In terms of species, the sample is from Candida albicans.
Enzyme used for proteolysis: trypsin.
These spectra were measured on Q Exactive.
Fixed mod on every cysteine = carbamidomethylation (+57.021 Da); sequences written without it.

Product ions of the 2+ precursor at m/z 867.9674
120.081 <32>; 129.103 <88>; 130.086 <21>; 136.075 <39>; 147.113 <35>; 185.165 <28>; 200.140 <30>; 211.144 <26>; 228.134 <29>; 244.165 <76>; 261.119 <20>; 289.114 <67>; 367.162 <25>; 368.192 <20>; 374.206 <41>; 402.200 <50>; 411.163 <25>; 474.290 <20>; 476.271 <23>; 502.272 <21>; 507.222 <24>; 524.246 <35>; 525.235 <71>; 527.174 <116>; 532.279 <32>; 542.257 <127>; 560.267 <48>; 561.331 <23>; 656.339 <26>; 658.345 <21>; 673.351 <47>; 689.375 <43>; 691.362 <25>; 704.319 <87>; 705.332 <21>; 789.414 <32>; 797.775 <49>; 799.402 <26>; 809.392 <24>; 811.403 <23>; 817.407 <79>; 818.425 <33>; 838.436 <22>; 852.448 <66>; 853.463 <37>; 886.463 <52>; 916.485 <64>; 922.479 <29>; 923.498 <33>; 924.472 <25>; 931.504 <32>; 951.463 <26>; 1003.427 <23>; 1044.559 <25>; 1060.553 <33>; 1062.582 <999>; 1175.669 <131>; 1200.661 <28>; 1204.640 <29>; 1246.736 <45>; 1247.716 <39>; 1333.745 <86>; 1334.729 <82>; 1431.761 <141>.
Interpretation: SSNLSAIPIYQSDLVK
Confidence in the match: almost certain
Chemical formula: C77H127N19O26
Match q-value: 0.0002
Protein's organism: Candida albicans
Peak assignments:
120.081 <32> unknown; 129.103 <88> y1-H2O; 130.086 <21> y1-NH3; 136.075 <39> imm Y; 147.113 <35> y1; 185.165 <28> unknown; 200.140 <30> int NL-CO; 211.144 <26> int IP; 228.134 <29> int NL; 244.165 <76> unknown; 261.119 <20> a3; 289.114 <67> b3; 367.162 <25> unknown; 368.192 <20> unknown; 374.206 <41> a4; 402.200 <50> b4; 411.163 <25> unknown; 474.290 <20> y4; 476.271 <23> unknown; 502.272 <21> unknown; 507.222 <24> unknown; 524.246 <35> unknown; 525.235 <71> unknown; 527.174 <116> unknown; 532.279 <32> unknown; 542.257 <127> b6-H2O; 560.267 <48> b6; 561.331 <23> y5; 656.339 <26> unknown; 658.345 <21> unknown; 673.351 <47> b7; 689.375 <43> y6; 691.362 <25> unknown; 704.319 <87> unknown; 705.332 <21> unknown; 789.414 <32> unknown; 797.775 <49> unknown; 799.402 <26> unknown; 809.392 <24> unknown; 811.403 <23> unknown; 817.407 <79> unknown; 818.425 <33> unknown; 838.436 <22> unknown; 852.448 <66> y7; 853.463 <37> unknown; 886.463 <52> unknown; 916.485 <64> unknown; 922.479 <29> unknown; 923.498 <33> unknown; 924.472 <25> unknown; 931.504 <32> unknown; 951.463 <26> unknown; 1003.427 <23> unknown; 1044.559 <25> y9-H2O; 1060.553 <33> unknown; 1062.582 <999> y9; 1175.669 <131> y10; 1200.661 <28> unknown; 1204.640 <29> unknown; 1246.736 <45> unknown; 1247.716 <39> unknown; 1333.745 <86> y12; 1334.729 <82> unknown; 1431.761 <141> unknown.